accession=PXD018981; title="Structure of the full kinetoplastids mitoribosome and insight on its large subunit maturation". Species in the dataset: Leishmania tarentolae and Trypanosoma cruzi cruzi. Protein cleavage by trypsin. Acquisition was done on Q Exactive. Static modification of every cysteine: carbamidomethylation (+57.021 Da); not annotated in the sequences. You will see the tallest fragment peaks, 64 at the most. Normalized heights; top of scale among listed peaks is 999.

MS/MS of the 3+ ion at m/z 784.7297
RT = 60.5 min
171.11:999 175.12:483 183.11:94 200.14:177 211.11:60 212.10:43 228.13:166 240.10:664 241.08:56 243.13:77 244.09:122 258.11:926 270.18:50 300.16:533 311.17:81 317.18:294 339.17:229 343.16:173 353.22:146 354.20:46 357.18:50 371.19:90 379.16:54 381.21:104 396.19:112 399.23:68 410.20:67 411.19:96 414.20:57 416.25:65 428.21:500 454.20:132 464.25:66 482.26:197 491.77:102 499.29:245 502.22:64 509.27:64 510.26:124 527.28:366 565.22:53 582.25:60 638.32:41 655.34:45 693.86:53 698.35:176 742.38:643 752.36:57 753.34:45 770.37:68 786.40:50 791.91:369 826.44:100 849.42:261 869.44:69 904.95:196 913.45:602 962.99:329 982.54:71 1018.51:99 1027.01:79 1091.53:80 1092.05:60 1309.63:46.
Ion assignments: [(175.12, "y(1) +R"), (698.35, "y(6)"), (826.44, "y(7) +K"), (982.54, "y(8) +R"), (491.77, "y(8)++"), (693.86, "y(12)++"), (742.38, "y(13)++ +P"), (791.91, "y(14)++ +V"), (849.42, "y(15)++ +D"), (913.45, "y(16)++ +Q"), (962.99, "y(17)++ +V"), (1027.01, "y(18)++ +Q"), (1091.53, "y(19)++ +E"), (171.11, "b(2) +GL"), (300.16, "b(3) +E"), (428.21, "b(4) +Q"), (527.28, "b(5) +V"), (655.34, "b(6) +Q"), (770.37, "b(7) +D"), (869.44, "b(8) +V"), (904.95, "y(16)-NH3++"), (1018.51, "y(18)-NH3++"), (410.20, "b(4)-H2O"), (411.19, "b(4)-NH3"), (509.27, "b(5)-H2O"), (510.26, "b(5)-NH3"), (638.32, "b(6)-NH3"), (752.36, "b(7)-H2O"), (753.34, "b(7)-NH3"), (499.29, "a(5)"), (200.14, "internal QV-CO"), (228.13, "internal QV"), (240.10, "internal EQ-H2O"), (243.13, "internal LE"), (244.09, "internal QD"), (258.11, "internal EQ"), (339.17, "internal EQV-H2O"), (343.16, "internal VQD"), (357.18, "internal EQV"), (371.19, "internal LEQ"), (502.22, "internal PTSTD")]
Peptide candidates: {"GLEQVQDVPTSTDRKPTGMHR": 0.99}
Modified residues: none; Monoisotopic mass: 2351.1652 Da; Error: +0.9 ppm; Explained intensity: 83%; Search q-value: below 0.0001; Protein match: Uncharacterized protein (LtaPh_3629800, A0A640KV11); Position in protein: 34-54; Taxon: Leishmania tarentolae; Order taken from the database: G1-L2, T10-D13, P16-H20